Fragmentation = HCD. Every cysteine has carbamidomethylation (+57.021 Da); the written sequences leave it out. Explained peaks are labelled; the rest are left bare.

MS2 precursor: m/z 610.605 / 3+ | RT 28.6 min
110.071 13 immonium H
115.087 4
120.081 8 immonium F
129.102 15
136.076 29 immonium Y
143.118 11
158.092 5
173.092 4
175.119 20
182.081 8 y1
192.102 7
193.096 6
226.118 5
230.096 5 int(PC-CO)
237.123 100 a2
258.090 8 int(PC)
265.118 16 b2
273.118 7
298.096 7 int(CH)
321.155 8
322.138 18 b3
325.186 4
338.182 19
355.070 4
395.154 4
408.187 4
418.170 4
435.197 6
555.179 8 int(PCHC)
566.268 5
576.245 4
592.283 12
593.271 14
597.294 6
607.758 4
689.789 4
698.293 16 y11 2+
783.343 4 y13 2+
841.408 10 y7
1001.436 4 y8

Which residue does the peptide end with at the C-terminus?
Y, that is, tyrosine.

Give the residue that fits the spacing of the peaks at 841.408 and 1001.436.
A difference of 160.028 is observed; it matches cysteine (C) with carbamidomethylation, residue mass 160.031.

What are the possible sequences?
TYGLPCHCPFKEGTY
Match confidence: 99%
Alternatives: none close

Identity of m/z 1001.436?
Assignment for m/z 1001.436: y8, i.e. the last 8 residues (CPFKEGTY), charge 1+.

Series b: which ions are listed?
b2 and b3.